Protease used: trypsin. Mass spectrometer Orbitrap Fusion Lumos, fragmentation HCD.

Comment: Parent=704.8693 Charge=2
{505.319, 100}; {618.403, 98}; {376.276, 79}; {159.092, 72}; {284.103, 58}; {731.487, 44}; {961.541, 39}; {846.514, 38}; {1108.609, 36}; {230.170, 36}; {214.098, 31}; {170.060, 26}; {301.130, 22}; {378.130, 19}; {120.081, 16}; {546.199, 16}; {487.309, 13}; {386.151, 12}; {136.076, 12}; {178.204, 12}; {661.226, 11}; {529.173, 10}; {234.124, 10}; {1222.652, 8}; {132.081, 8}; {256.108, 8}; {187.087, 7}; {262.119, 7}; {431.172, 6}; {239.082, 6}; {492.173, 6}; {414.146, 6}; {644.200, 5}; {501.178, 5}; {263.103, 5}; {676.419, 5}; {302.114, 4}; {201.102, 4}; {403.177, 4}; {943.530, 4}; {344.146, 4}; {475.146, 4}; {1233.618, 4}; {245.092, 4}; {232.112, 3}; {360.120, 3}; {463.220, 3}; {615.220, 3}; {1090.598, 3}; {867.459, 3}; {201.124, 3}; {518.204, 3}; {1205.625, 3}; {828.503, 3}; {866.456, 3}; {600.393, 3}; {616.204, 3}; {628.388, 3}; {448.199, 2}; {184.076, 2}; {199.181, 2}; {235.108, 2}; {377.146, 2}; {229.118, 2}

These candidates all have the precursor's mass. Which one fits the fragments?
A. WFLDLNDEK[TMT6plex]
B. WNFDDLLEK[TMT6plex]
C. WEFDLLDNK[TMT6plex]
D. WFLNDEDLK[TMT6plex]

B, i.e. WNFDDLLEK[TMT6plex].

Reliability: very high
Fragment assignments: y1 = 376.28, y2 = 505.32, y3 = 618.40, y4 = 731.49, y5 = 846.51, y6 = 961.54, y7 = 1108.61, y8 = 1222.65, b2 = 301.13, b3 = 448.20, y2-H2O = 487.31, y3-H2O = 600.39, y5-H2O = 828.50, y6-H2O = 943.53, y7-H2O = 1090.60, y8-NH3 = 1205.63, b2-NH3 = 284.10, b3-NH3 = 431.17, b4-NH3 = 546.20, b5-NH3 = 661.23, internal DL-CO = 201.12, internal DL = 229.12, internal NF-CO = 234.12, internal FD-CO = 235.11, internal NF = 262.12, internal FD = 263.10, internal DDL = 344.15, internal NFD = 377.15, internal FDD = 378.13, internal NFDD = 492.17, immonium F = 120.08, immonium W = 159.09, cleaved tag = 230.17